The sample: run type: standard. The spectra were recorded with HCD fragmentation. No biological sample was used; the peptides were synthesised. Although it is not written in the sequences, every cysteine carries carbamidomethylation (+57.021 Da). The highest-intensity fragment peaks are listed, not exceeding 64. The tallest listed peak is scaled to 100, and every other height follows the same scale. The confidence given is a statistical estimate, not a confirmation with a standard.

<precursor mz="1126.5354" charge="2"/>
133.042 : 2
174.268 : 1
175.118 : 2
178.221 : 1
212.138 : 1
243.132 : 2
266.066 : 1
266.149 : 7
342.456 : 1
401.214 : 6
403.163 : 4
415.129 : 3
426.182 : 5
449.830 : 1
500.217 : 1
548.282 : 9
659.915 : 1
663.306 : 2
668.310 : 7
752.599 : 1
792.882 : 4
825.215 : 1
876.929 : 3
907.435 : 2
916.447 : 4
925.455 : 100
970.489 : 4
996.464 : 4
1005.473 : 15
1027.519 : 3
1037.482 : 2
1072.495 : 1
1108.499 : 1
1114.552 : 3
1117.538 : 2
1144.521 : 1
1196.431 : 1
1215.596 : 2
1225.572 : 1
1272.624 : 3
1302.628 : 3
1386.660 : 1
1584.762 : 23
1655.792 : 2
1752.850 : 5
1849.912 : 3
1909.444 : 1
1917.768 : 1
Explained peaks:
| m/z | ion |
|---|---|
| 133.042 | immonium C(cam) |
| 175.118 | y1 |
| 243.132 | b2 |
| 266.149 | int. PPA |
| 401.214 | y3 |
| 403.163 | b3 |
| 426.182 | int. CPPA |
| 500.217 | b4 |
| 548.282 | y4 |
| 663.306 | y5 |
| 668.310 | b6 |
| 792.882 | y15^2 |
| 876.929 | y17^2 |
| 916.447 | y18-18^2 |
| 925.455 | y18^2 |
| 970.489 | y8 |
| 996.464 | y19-18^2 |
| 1005.473 | y19^2 |
| 1027.519 | y9 |
| 1037.482 | b10 |
| 1114.552 | y10 |
| 1117.538 | p-18^2 |
| 1215.596 | y11 |
| 1272.624 | y12 |
| 1386.660 | y13 |
| 1584.762 | y15 |
| 1655.792 | y16 |
| 1752.850 | y17 |
| 1849.912 | y18 |
Interpretation: LECPPAPTNGTSGPPLDFPER
Confidence: secure
Alternatives: none close
Modified residues: only the fixed ones
Calculated monoisotopic mass: 2251.0579 Da
Explained intensity: 90%
Cleavages seen: 15 of 20
Neutral mass: 2251.056 Da
Order not fixed by the main ion series: L1-E2, P7-T8, P14-L16, P19-E20